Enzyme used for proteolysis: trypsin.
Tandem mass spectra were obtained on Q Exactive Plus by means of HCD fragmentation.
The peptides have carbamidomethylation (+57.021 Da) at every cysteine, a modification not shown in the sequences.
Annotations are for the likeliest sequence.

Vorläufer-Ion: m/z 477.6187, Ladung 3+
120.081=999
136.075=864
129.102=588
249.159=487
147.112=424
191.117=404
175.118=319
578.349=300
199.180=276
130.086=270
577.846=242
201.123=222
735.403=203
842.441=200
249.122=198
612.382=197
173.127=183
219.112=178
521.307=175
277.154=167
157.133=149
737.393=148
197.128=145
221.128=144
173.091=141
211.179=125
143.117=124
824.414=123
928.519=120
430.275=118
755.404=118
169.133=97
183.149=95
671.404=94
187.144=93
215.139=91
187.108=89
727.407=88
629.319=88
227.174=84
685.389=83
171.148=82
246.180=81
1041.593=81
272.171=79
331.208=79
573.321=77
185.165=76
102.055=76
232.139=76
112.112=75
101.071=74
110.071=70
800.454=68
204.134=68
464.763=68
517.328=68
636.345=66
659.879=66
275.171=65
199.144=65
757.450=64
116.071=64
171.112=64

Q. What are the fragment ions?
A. y1 +K = 147.11, y2 +V = 246.18, y5 +PET = 573.32, y7 +AR = 800.45, y8 +Q = 928.52, y8^2 = 464.76, y9 +L = 1041.59, y9^2 = 521.31, y10^2 +I = 577.85, b2 +LY = 277.15, y1-H2O = 129.10, y1-NH3 = 130.09, b6-NH3 = 685.39, a2 = 249.16, imm Q = 101.07, imm E = 102.06, imm Y = 136.08, y10^2+i = 578.35

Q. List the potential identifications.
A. LYILQARPETVK (very high, 99%)

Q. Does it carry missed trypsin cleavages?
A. Count: 0.